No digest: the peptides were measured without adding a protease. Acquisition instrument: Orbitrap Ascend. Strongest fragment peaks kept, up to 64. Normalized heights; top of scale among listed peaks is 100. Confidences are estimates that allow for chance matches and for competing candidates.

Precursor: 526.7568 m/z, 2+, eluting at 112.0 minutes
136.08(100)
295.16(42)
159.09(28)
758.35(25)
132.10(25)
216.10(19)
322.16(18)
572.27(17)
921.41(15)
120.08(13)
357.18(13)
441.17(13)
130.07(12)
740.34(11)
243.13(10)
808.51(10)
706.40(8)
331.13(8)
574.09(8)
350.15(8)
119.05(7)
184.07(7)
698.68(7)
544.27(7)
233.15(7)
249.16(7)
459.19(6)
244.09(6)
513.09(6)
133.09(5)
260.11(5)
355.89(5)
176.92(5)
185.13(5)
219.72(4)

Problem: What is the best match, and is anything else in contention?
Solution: {"SQDAGIWYL": 0.99}

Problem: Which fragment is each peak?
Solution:
132.10,y1
136.08,imm(Y)
159.09,imm(W)
216.10,b2
244.09,int. QD
295.16,y2
322.16,int. WY-CO
331.13,b3
350.15,int. WY
357.18,int. DAGI
441.17,b5-H2O
459.19,b5
544.27,a6
572.27,b6
740.34,b7-H2O
758.35,b7
921.41,b8

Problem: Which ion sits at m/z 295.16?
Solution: That peak, m/z 295.16, is y2: the last 2 residues (YL), charge 1+.

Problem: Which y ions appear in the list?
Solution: y1 and y2.

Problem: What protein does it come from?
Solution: Cell surface hyaluronidase CEMIP2 (CEMIP2, Q9UHN6), residues 682 to 690.